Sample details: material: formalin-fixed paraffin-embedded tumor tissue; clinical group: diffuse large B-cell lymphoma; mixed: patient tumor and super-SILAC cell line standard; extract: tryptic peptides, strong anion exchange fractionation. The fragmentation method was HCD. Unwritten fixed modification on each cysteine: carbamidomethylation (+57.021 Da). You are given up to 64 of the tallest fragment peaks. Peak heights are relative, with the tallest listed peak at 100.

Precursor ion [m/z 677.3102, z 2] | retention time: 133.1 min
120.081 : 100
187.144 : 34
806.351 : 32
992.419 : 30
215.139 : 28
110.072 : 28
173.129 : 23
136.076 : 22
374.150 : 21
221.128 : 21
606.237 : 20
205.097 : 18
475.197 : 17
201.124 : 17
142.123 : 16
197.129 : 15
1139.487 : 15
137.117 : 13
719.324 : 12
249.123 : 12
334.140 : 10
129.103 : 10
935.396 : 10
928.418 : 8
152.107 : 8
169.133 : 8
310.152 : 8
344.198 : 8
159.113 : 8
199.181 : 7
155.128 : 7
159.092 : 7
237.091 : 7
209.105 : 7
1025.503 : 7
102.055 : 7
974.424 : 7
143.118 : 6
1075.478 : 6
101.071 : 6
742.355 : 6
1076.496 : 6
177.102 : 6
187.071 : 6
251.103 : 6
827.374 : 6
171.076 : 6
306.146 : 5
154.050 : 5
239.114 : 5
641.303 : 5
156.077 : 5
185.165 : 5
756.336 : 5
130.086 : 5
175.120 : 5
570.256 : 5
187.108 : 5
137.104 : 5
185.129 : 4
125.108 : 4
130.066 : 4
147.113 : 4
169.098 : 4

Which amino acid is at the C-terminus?
Methionine, symbol M.

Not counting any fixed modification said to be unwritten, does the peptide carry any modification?
Yes, list oxidation on M12.

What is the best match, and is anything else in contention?
LTFGESLMTHAM[Oxidation]
Probability: 90%

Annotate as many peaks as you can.
y2 237.091 | y3 374.150 | y4 475.197 | y5 606.237 | y6 719.324 | y7 806.351 | y8 935.396 | y9 992.419 | y10 1139.487 | b2 215.139 | y3-CH4SO 310.152 | y7-CH4SO 742.355 | y9-CH4SO 928.418 | b2-H2O 197.129 | b3-H2O 344.198 | a2 187.144 | int SL-CO 173.129 | int FG-CO 177.102 | int GE 187.071 | int SL 201.124 | int FG 205.097 | int HA 209.105 | int TF-CO 221.128 | int TH 239.114 | int TF 249.123 | int TFG 306.146 | int FGE 334.140 | E immonium 102.055 | H immonium 110.072 | F immonium 120.081

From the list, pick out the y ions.
y2, y3, y4, y5, y6, y7, y8, y9 and y10.

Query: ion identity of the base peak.
m/z 120.081, ion F immonium, the immonium ion of phenylalanine.

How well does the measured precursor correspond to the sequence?
Theory gives m/z 677.3125; the error is then -3.4 ppm.

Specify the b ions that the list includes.
b2.